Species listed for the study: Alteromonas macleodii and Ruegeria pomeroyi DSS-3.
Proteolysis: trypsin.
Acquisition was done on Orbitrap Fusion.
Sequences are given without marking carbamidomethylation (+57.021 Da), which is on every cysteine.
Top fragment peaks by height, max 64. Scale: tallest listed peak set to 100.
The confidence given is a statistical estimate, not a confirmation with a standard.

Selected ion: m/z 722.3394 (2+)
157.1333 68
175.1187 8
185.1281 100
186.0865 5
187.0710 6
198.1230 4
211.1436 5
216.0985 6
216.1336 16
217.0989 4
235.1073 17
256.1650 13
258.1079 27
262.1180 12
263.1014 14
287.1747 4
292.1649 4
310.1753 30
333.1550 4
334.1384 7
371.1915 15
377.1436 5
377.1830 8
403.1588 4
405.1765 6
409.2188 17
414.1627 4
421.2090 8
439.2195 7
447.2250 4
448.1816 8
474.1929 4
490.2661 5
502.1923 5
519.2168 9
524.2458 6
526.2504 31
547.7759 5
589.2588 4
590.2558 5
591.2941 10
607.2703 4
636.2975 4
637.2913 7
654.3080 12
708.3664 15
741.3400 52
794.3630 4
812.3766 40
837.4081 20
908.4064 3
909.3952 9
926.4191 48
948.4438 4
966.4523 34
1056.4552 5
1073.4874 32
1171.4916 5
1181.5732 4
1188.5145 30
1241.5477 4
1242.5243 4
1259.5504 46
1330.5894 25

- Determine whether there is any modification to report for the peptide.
  No, there is none to report.

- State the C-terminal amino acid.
  Lysine, K.

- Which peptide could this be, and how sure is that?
  IAADFNASQSEYK
Match probability: 0.99
Close rivals: none close

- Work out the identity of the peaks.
  310.18 -> y2; 439.22 -> y3; 526.25 -> y4; 654.31 -> y5; 741.34 -> y6; 812.38 -> y7; 926.42 -> y8; 1073.49 -> y9; 1188.51 -> y10; 1259.55 -> y11; 1330.59 -> y12; 185.13 -> b2; 256.17 -> b3; 371.19 -> b4; 292.16 -> y2-H2O; 421.21 -> y3-H2O; 636.30 -> y5-H2O; 794.36 -> y7-H2O; 908.41 -> y8-H2O; 909.40 -> y8-NH3; 1056.46 -> y9-NH3; 1171.49 -> y10-NH3; 1241.55 -> y11-H2O; 1242.52 -> y11-NH3; 157.13 -> a2; 186.09 -> int NA; 187.07 -> int AD; 216.10 -> int SQ; 235.11 -> int DF-CO; 258.11 -> int AAD; 262.12 -> int FN; 263.10 -> int DF; 333.16 -> int FNA; 334.14 -> int ADF; 377.14 -> int DFN; 405.18 -> int AADF; 448.18 -> int ADFN